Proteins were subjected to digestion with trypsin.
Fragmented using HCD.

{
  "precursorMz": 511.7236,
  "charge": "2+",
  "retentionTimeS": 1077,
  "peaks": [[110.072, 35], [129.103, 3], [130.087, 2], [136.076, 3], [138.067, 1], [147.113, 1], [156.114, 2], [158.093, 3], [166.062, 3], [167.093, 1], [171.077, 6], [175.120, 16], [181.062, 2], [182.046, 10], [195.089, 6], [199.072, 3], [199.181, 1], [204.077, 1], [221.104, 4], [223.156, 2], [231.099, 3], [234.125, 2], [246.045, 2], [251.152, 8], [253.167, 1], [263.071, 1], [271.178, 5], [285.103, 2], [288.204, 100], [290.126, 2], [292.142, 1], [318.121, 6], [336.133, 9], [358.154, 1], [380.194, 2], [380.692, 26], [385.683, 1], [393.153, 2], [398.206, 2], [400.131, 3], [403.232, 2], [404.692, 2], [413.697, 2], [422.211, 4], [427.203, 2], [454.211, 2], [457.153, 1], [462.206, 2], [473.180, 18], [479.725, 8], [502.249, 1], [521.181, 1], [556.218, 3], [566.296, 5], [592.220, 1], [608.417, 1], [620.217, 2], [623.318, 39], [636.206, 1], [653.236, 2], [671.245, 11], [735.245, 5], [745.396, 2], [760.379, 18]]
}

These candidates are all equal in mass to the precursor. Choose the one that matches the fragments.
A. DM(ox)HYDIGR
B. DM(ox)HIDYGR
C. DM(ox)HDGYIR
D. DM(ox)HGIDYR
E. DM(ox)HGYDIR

Select E (DM(ox)HGYDIR).

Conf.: almost certain
Marked peaks: 110.072 imm. H, 136.076 imm. Y, 158.093 y1-NH3+, 167.093 int. HG-CO, 175.120 y1+, 195.089 int. HG, 199.072 b2-CH4SO+, 263.071 b2+, 271.178 y2-NH3+, 285.103 int. M(ox)H, 288.204 y2+, 336.133 b3-CH4SO+, 358.154 int. HGY, 380.692 y6++, 393.153 b4-CH4SO+, 400.131 b3+, 403.232 y3+, 422.211 y7-CH4SO++, 454.211 y7++, 457.153 b4+, 473.180 int. HGYD, 479.725 precursor-CH4SO++, 556.218 b5-CH4SO+, 566.296 y4+, 592.220 a5+, 620.217 b5+, 623.318 y5+, 671.245 b6-CH4SO+, 735.245 b6+, 760.379 y6+